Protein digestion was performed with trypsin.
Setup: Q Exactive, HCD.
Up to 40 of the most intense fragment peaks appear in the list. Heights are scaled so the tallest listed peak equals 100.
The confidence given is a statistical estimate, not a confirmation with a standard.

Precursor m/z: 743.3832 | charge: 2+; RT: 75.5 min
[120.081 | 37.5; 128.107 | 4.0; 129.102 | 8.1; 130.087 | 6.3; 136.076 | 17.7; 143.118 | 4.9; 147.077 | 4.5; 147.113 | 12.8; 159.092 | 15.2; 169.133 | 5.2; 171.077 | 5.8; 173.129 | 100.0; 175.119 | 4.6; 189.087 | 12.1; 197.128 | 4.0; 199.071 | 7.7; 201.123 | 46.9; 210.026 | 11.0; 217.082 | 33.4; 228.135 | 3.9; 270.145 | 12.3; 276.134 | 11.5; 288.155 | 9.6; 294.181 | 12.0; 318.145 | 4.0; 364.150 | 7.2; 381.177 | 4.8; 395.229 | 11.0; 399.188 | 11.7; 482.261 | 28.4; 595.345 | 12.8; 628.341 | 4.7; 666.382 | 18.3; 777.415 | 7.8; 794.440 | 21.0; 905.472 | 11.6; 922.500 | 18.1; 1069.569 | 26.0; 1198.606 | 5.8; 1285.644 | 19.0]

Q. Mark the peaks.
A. 120.081 is immonium F; 129.102 is y(1)-H2O; 130.087 is y(1)-NH3; 147.113 is y(1); 171.077 is internal ST-H2O; 173.129 is a(2); 189.087 is internal ST; 199.071 is internal SE-H2O; 201.123 is b(2); 217.082 is internal SE; 270.145 is b(3)-H2O; 276.134 is internal FQ; 288.155 is b(3); 294.181 is y(2); 364.150 is internal SEF; 395.229 is y(3); 399.188 is b(4)-H2O; 482.261 is y(4); 595.345 is y(5); 666.382 is y(6); 777.415 is y(7)-NH3; 794.440 is y(7); 905.472 is y(8)-NH3; 922.500 is y(8); 1069.569 is y(9); 1198.606 is y(10); 1285.644 is y(11)

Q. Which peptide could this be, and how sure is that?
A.
1. SLSEFQQALSTFK (0.99)

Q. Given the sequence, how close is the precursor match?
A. Calc. m/z 743.3828, error +0.5 ppm.

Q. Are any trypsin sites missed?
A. Missed cleavages: none.

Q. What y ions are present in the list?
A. y1, y2, y3, y4, y5, y6, y7, y8, y9, y10 and y11.